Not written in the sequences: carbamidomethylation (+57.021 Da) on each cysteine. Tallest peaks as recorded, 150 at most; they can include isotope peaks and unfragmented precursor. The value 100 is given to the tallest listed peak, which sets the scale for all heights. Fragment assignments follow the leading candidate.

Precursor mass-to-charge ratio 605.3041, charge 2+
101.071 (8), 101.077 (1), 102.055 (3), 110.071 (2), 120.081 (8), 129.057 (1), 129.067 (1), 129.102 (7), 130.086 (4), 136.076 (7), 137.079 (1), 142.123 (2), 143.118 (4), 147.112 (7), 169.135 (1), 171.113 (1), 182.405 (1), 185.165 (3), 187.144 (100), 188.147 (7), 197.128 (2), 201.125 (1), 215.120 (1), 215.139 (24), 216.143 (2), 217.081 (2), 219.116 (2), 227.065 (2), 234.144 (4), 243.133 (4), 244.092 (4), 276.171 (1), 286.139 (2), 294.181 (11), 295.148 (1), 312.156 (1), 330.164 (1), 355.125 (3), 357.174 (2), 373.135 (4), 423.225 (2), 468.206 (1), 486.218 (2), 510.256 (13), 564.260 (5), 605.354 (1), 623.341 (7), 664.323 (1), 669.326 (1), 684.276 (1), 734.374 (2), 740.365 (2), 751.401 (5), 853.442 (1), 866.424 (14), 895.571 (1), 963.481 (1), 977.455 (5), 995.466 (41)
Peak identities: 147.112 y1, 294.181 y2, 423.225 y3, 510.256 y4, 623.341 y5, 751.401 y6, 866.424 y7, 995.466 y8, 215.139 b2, 129.102 y1-H2O, 130.086 y1-NH3, 276.171 y2-H2O, 734.374 y6-NH3, 977.455 y8-H2O, 197.128 b2-H2O, 187.144 a2, 201.125 internal LS, 217.081 internal SE, 243.133 internal LE, 244.092 internal DQ, 312.156 internal LSE-H2O, 330.164 internal LSE, 355.125 internal EDQ-H2O, 357.174 internal DQL, 373.135 internal EDQ, 486.218 internal LEDQ, 101.071 imm. Q, 102.055 imm. E, 120.081 imm. F, 188.147 a2 iso1, 216.143 b2 iso1
Plausible peptides:
1) TLEDQLSEFK: 99%
Mods: none | Theoretical neutral mass: 1208.5925 Da | Intensity explained: 85% | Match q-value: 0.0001 | From protein: Myosin heavy chain, fast skeletal muscle (myhb, F1QVX3) | Position in protein: 1253-1262 | Precursor neutral mass: 1208.594 Da

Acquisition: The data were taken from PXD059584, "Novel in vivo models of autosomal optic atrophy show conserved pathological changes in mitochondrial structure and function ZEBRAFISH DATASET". The specimen is from Danio rerio. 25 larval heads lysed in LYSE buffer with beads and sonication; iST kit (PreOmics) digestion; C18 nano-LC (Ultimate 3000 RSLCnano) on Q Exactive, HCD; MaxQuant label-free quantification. Conditions of this sample: material: larval heads. Enzymatic digestion was performed using trypsin. Acquisition instrument: Q Exactive. These are deconvoluted peaks, so an ion of higher charge, the precursor included, can appear at its 1+ m/z.